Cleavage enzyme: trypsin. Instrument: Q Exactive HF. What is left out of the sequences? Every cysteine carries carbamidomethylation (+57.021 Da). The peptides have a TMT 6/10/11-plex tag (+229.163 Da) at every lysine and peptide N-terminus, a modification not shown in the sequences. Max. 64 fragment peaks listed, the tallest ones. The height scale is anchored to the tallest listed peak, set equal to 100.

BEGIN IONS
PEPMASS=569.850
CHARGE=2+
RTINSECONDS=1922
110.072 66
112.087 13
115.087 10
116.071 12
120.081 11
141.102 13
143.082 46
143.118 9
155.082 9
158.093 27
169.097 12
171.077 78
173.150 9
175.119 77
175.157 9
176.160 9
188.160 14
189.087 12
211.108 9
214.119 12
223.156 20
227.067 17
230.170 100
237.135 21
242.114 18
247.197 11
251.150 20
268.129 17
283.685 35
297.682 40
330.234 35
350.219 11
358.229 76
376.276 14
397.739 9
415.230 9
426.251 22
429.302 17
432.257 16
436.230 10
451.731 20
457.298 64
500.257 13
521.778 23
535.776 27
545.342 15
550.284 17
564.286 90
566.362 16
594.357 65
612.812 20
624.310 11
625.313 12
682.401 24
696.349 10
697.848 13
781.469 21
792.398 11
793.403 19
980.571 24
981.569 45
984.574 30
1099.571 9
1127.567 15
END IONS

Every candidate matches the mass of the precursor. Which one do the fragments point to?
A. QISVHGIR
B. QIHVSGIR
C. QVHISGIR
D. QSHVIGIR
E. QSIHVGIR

Pick C, QVHISGIR.

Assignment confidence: 0.99
Assignments:
230.170	whole tag
175.119	y1
358.229	b1
110.072	immonium H
594.357	b3
457.298	b2
330.234	a1
158.093	y1-NH3
682.401	y6
426.251	b6++
781.469	y7
429.302	a2
432.257	y4
566.362	a3
545.342	y5
112.087	immonium R-NH3
350.219	internal-VHI
415.230	y4-NH3
397.739	b5++